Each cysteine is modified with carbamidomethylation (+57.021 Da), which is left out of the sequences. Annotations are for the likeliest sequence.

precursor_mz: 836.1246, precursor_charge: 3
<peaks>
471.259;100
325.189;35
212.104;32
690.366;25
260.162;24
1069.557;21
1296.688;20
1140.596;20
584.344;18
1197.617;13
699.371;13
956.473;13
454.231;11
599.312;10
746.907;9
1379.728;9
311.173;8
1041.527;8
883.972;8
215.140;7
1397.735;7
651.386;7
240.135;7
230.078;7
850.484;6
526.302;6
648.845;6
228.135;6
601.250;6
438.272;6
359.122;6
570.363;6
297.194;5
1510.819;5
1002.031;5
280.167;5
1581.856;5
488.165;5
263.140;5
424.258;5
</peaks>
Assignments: 260.162 = y2 +IQ, 471.259 = y4 +PN, 584.344 = y5 +L, 230.078 = b2 +ND, 359.122 = b3 +E, 488.165 = b4 +E, 601.250 = b5 +L, 956.473 = b8 +NKL, 1069.557 = b9 +L, 1296.688 = b12 +GGI, 648.845 = b12²⁺, 1397.735 = b13 +T, 699.371 = b13²⁺, 1510.819 = b14 +I, 1581.856 = b15 +A, 883.972 = b17²⁺ +QG, 454.231 = y4-NH3, 1379.728 = b13-H2O, 690.366 = b13-H2O²⁺, 746.907 = b14-H2O²⁺, 212.104 = internal PN, 215.140 = internal IT, 228.135 = internal LN, 325.189 = internal LPN, 424.258 = internal VLPN, 438.272 = internal LPNI
Rank 1: NDEELNKLLGGITIAQGGVLPNIQ
P(correct): 99%
Mods: none
Calculated mass: 2505.3439 Da
Error: +3.2 ppm
Explained intensity: 79%
Cleavages seen: 14 of 23
Stretches of unproven order: N1-D2, N6-L8, G10-I12, Q16-G17, G18-V19, P21-N22, I23-Q24

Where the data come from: Recorded for this sample: organism: Montipora capitata; material: skeletal matrix; treatment: non-bleached. Protein cleavage by trypsin. Fragment spectra were generated by HCD and measured on Q Exactive.